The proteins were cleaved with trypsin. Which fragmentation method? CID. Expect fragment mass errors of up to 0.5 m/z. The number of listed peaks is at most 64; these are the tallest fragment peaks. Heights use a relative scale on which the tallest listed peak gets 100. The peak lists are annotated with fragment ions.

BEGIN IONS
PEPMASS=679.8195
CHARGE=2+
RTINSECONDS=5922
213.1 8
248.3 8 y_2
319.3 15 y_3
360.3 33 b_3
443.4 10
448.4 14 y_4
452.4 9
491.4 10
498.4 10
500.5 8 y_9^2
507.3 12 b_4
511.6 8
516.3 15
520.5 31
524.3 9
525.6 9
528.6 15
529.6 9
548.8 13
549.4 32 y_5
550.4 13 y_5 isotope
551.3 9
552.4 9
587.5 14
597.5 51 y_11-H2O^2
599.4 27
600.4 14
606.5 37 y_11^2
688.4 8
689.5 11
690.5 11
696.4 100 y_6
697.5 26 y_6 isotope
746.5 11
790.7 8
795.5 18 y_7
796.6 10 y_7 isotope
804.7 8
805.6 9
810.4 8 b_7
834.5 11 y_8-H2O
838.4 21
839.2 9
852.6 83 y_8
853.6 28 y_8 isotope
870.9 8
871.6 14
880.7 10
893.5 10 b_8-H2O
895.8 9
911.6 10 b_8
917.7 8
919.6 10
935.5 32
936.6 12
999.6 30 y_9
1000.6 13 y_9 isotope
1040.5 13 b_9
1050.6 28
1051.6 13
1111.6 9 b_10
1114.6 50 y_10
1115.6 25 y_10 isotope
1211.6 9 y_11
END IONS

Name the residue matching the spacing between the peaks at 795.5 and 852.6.
The spacing comes out at 57.1. That corresponds to glycine (G), residue mass 57.0.

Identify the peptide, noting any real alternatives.
FPDM[Oxidation]GVFTEATK
Posterior probability: 0.99
Alternative assignments: nothing close

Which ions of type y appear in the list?
y2, y3, y4, y5, y6, y7, y8, y9, y10 and y11.

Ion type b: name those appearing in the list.
b3, b4, b7, b8, b9 and b10.

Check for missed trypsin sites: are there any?
No missed cleavages.

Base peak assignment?
Ion: y_6. m/z: 696.4. Corresponds to the last 6 residues (FTEATK), charge 1+.